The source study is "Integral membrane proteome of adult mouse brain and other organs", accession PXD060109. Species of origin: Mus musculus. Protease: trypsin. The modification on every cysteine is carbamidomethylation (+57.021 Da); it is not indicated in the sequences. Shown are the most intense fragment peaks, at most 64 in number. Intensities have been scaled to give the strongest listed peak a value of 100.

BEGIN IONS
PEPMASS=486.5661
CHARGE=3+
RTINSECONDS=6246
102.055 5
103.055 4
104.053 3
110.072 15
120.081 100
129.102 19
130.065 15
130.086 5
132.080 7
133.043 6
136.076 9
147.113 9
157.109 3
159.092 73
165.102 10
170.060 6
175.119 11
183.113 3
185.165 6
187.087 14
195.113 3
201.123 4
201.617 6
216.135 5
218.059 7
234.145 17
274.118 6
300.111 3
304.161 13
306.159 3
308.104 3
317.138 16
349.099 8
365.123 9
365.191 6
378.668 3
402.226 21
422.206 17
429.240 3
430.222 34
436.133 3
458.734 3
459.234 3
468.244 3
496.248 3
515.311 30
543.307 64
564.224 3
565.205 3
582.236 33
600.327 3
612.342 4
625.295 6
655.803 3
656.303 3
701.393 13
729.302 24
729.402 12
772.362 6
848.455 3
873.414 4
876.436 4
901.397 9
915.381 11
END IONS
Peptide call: RCLLWFCGMSK
Assignment confidence: 0.99
Other possibilities: nothing close
PTMs: only the fixed ones
Molecular formula: C64H100N18O15S3
Precursor mass error: -0.9 ppm
Explained intensity: 68%
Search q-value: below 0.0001
Measured neutral mass: 1456.676 Da
Residues the ladder does not order: R1-C2
Fragment assignments: 147.113 y1, 234.145 y2, 365.191 y3, 422.206 y4, 582.236 y5, 729.302 y6, 915.381 y7, 317.138 b2, 430.222 b3, 543.307 b4, 129.102 y1-H2O, 130.086 y1-NH3, 216.135 y2-H2O, 564.224 y5-H2O, 565.205 y5-NH3, 300.111 b2-NH3, 402.226 a3, 515.311 a4, 218.059 CG internal, 308.104 FC internal, 349.099 CGM internal, 436.133 CGMS internal, 104.053 imm(M), 120.081 imm(F), 133.043 imm(C(cam)), 159.092 imm(W)